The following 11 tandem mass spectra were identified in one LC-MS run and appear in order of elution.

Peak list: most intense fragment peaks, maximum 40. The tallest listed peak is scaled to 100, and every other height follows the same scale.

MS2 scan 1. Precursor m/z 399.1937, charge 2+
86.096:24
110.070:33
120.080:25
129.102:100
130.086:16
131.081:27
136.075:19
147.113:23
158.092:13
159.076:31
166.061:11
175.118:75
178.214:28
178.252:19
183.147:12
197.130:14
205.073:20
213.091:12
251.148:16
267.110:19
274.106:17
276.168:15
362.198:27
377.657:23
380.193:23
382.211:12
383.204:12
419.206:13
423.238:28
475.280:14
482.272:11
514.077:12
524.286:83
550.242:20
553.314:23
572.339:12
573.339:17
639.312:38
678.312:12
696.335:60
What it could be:
* TGDTFTR, 0.99
Error: +1.6 ppm
Matched intensity: 41%
Source protein: Uncharacterized protein (I4F81_001999, A0ACC3BN99)
Labelled peaks:
120.080 immonium F
131.081 a2
158.092 y1-NH3
159.076 b2
175.118 y1
274.106 b3
276.168 y2
423.238 y3
524.286 y4
639.312 y5
696.335 y6

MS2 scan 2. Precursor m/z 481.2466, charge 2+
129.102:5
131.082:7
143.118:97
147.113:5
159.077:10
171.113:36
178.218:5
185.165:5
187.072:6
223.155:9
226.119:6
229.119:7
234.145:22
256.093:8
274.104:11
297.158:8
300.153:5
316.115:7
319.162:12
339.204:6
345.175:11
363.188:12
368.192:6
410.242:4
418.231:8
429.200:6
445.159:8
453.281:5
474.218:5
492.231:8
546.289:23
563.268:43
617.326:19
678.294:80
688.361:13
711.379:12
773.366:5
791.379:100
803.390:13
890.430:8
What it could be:
* AVIDAEESK, 0.99
Error: +2.3 ppm
Matched intensity: 71%
Source protein: Uncharacterized protein (I4F81_010066, A0ACC3CC76)
Labelled peaks:
129.102 y1-H2O
143.118 a2
147.113 y1
159.077 int DA-CO
171.113 b2
187.072 int DA
229.119 int ID
234.145 y2
316.115 int DAE
345.175 y3-H2O
363.188 y3
429.200 int IDAE
445.159 int DAEE
474.218 y4-H2O
492.231 y4
563.268 y5
678.294 y6
773.366 y7-H2O
791.379 y7

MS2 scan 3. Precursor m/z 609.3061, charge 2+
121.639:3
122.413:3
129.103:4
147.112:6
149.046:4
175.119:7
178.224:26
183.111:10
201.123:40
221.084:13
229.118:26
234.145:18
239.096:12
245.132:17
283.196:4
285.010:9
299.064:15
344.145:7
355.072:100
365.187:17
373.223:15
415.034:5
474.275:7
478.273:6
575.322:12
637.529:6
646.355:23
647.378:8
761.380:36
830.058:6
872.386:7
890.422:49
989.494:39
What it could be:
* EVVEDATTPTR, 0.99
Error: +3.4 ppm
Matched intensity: 47%
Source protein: Uncharacterized protein (I4F81_009487, A0ACC3CAG7)
Labelled peaks:
175.119 y1
201.123 a2
229.118 b2
344.145 int VED
373.223 y3
474.275 y4
575.322 y5
646.355 y6
761.380 y7
890.422 y8
989.494 y9

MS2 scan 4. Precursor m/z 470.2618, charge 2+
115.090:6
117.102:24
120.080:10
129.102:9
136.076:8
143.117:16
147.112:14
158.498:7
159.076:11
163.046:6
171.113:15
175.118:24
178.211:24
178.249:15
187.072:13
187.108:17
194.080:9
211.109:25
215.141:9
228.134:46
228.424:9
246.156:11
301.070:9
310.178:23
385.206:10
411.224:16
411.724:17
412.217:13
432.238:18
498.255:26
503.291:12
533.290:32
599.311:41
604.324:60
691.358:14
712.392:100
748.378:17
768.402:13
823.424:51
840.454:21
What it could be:
* VQLTSTYK, 0.99
Error: +1.9 ppm
Matched intensity: 51%
Labelled peaks:
129.102 y1-H2O
136.076 immonium Y
147.112 y1
211.109 b2-NH3
215.141 int LT
228.134 b2
310.178 y2
411.224 y3
411.724 y7-H2O 2+
412.217 y7-NH3 2+
498.255 y4
599.311 y5
712.392 y6
823.424 y7-NH3
840.454 y7

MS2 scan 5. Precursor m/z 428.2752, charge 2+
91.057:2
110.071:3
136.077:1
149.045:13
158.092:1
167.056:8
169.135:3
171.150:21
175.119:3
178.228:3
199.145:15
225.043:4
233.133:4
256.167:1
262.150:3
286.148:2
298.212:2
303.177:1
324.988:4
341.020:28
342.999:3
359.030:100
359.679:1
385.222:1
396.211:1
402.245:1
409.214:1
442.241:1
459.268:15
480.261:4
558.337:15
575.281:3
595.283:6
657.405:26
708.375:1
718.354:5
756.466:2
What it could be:
* VVVVGVGAR, 0.99
Error: +2.4 ppm
Matched intensity: 35%
Source protein: Uncharacterized protein (I4F81_001982, A0ACC3BPG3)
Labelled peaks:
158.092 y1-NH3
171.150 a2
175.119 y1
199.145 b2
256.167 int VVG
286.148 y3-NH3
298.212 b3
303.177 y3
385.222 y4-NH3
402.245 y4
442.241 y5-NH3
459.268 y5
558.337 y6
657.405 y7
756.466 y8

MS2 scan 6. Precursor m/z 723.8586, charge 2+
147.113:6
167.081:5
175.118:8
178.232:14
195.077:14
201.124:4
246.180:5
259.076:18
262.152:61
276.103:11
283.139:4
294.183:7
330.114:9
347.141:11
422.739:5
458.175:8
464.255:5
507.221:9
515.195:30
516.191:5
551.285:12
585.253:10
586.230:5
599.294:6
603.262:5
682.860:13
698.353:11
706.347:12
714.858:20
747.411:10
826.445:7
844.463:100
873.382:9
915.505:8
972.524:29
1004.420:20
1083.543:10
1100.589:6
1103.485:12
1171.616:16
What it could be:
* QM(+15.99)AQGAPPVSSMVK, 0.99
Error: +1.4 ppm
Matched intensity: 63%
Source protein: Uncharacterized protein (I4F81_001363, A0ACC3BMM8)
Labelled peaks:
147.113 y1
246.180 y2
259.076 b2-NH3
276.103 b2
294.183 int PPV
330.114 b3-NH3
347.141 b3
422.739 y8 2+
458.175 b4-NH3
464.255 y4
515.195 b5-NH3
551.285 y5
585.253 b6-H2O
586.230 b6-NH3
603.262 b6
714.858 precursor-H2O 2+
747.411 y7
826.445 y8-H2O
844.463 y8
915.505 y9
972.524 y10
1083.543 y11-NH3
1100.589 y11
1171.616 y12

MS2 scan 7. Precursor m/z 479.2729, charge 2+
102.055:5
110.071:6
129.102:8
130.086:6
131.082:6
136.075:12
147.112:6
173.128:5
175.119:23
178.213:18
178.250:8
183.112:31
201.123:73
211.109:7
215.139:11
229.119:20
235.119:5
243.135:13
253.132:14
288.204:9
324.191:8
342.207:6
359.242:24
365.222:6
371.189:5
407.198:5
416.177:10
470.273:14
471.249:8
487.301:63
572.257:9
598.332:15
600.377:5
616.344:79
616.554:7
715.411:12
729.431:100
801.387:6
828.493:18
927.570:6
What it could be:
* EVLEQALR, 0.99
Error: +2.2 ppm
Matched intensity: 73%
Source protein: Phycobiliprotein ApcE (apcE, M9PS01)
Labelled peaks:
102.055 a1
175.119 y1
201.123 a2
211.109 b2-H2O
215.139 int LE-CO
229.119 b2
243.135 int LE
288.204 y2
324.191 b3-H2O
342.207 b3
359.242 y3
365.222 y6 2+
470.273 precursor-H2O 2+
471.249 b4
487.301 y4
598.332 y5-H2O
616.344 y5
729.431 y6
828.493 y7

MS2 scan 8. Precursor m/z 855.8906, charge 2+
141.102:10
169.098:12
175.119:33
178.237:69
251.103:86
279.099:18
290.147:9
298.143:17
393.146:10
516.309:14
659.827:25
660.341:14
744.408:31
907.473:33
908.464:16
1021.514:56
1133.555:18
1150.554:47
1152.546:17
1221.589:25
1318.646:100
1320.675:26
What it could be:
* DYNPAENYNNLLDR, 0.99
Error: +1.2 ppm
Matched intensity: 77%
Labelled peaks:
141.102 int PA-CO
169.098 int PA
175.119 y1
251.103 a2
279.099 b2
290.147 y2
298.143 int PAE
393.146 b3
516.309 y4
659.827 y11 2+
744.408 y6
907.473 y7
1021.514 y8
1150.554 y9
1221.589 y10
1318.646 y11

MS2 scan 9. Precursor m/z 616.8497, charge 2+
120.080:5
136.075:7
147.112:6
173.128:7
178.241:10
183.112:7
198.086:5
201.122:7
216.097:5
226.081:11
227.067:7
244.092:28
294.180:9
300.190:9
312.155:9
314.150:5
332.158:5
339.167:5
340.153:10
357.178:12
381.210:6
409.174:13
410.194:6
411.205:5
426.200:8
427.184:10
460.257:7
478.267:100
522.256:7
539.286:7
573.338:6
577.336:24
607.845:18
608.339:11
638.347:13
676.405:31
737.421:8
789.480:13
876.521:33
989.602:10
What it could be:
* QDISIVVPSFK, 0.99
Error: +2.9 ppm
Matched intensity: 86%
Labelled peaks:
120.080 immonium F
147.112 y1
173.128 int IS-CO
183.112 int IS-H2O
201.122 int IS
216.097 a2
226.081 b2-H2O
227.067 b2-NH3
244.092 b2
294.180 y2
300.190 int SIV
314.150 int PSF-H2O
332.158 int PSF
339.167 b3-H2O
340.153 b3-NH3
357.178 b3
381.210 y3
426.200 b4-H2O
427.184 b4-NH3
460.257 y4-H2O
478.267 y4
539.286 b5-H2O
577.336 y5
607.845 precursor-H2O 2+
608.339 precursor-NH3 2+
638.347 b6-H2O
676.405 y6
737.421 b7-H2O
789.480 y7
876.521 y8
989.602 y9

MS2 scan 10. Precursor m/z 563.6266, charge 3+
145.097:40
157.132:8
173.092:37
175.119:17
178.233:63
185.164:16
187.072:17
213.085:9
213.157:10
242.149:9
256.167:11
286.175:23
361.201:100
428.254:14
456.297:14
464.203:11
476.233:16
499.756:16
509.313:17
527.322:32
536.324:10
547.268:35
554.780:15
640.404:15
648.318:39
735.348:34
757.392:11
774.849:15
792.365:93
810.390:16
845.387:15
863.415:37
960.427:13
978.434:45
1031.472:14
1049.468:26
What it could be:
* TALVAALADAGSTADWR, 0.99
Error: +3.0 ppm
Matched intensity: 75%
Source protein: Uncharacterized protein (I4F81_004510, A0ACC3BWH6)
Labelled peaks:
145.097 a2
173.092 b2
175.119 y1
187.072 int AD
242.149 int VAA
256.167 int AAL
286.175 b3
361.201 y2
476.233 y3
509.313 b6-H2O
527.322 b6
547.268 y4
640.404 b7
648.318 y5
735.348 y6
792.365 y7
845.387 y8-H2O
863.415 y8
960.427 y9-H2O
978.434 y9
1031.472 y10-H2O
1049.468 y10

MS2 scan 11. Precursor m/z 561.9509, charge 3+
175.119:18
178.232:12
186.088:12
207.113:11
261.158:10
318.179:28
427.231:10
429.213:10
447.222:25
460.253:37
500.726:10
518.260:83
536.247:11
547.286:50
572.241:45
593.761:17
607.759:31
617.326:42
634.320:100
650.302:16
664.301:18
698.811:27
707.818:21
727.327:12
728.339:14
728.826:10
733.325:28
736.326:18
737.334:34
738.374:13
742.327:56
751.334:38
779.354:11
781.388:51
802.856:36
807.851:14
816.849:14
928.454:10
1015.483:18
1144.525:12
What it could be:
* AAVGQIESFFSSGLDR, 0.99
Error: +2.7 ppm
Matched intensity: 31%
Source protein: Allophycocyanin beta 18 subunit (apcF, M9PQW0)
Labelled peaks:
175.119 y1
427.231 b5
460.253 y4
547.286 y5
634.320 y6
738.374 b8-H2O
781.388 y7
928.454 y8
1015.483 y9
1144.525 y10

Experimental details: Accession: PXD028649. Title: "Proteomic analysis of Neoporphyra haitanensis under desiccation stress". The sample analysed here came from Pyropia haitanensis. The study asks how the intertidal red alga Neoporphyra haitanensis responds at the protein level to desiccation and rehydration cycling. Thalli were air-dried to set relative water contents and then rehydrated. These runs compare fully hydrated thalli with thalli dried to 5% relative water content, using label-free proteomics. Sample details: material: thalli; treatment: hydrated (control). For digestion, trypsin was used. Fragment spectra were generated by HCD and measured on Orbitrap Fusion Lumos.